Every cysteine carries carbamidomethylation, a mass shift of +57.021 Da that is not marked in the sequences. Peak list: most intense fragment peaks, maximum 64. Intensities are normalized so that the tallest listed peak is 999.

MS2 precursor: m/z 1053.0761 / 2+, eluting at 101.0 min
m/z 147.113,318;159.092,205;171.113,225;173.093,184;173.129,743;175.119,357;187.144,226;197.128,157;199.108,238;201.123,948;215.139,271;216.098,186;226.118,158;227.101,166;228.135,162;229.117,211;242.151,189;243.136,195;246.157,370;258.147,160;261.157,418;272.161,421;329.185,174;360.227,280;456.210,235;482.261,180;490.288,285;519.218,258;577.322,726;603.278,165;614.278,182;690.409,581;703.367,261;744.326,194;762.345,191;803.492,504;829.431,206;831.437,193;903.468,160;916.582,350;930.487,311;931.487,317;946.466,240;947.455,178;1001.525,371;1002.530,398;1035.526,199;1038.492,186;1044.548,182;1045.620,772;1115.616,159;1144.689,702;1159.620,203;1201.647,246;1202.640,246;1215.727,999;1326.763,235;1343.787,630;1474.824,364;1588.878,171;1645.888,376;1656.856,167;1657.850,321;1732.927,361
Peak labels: 147.113 -> y1 +K, 490.288 -> y4 +TLE, 577.322 -> y5 +S, 690.409 -> y6 +L, 803.492 -> y7 +L, 916.582 -> y8 +L, 1045.620 -> y9 +E, 1144.689 -> y10 +V, 1215.727 -> y11 +A, 1343.787 -> y12 +Q, 1474.824 -> y13 +M, 1588.878 -> y14 +N, 1645.888 -> y15 +G, 1732.927 -> y16 +S, 1002.530 -> y19^2 +VAT, 201.123 -> b2 +TV, 272.161 -> b3 +A, 762.345 -> b8, 258.147 -> y2-18, 1326.763 -> y12-17, 614.278 -> b7-17, 173.129 -> a2, 1044.548 -> p-17^2, 171.113 -> VA internal, 173.093 -> AT internal, 187.144 -> TL-28 internal, 197.128 -> TL-18 internal, 215.139 -> TL internal, 243.136 -> EL internal
Sequence: TVATSGNMQAVELLLSTLEK - 90%
Modifications: none; Theoretical neutral mass: 2104.1086 Da; Matched intensity: 59%; Backbone bonds with an ion: 17 of 19; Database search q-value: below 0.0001

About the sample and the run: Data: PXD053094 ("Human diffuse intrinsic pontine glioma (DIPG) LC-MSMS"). The origin of the sample is Homo sapiens. Whole-cell lysates of DIPG cells immunoprecipitated with anti-Flag affinity gel, eluates run on SDS-PAGE, Coomassie-stained bands excised, in-gel digested and analysed by LC-MS/MS on a Q Exactive HF; database search against human UniProt at 1% FDR. Experimental condition: material: anti-Flag immunoprecipitate from whole-cell lysate; extract: Flag affinity pull-down, SDS-PAGE gel bands. For digestion, trypsin was used. Fragmentation was carried out by HCD, with Q Exactive HF as the instrument.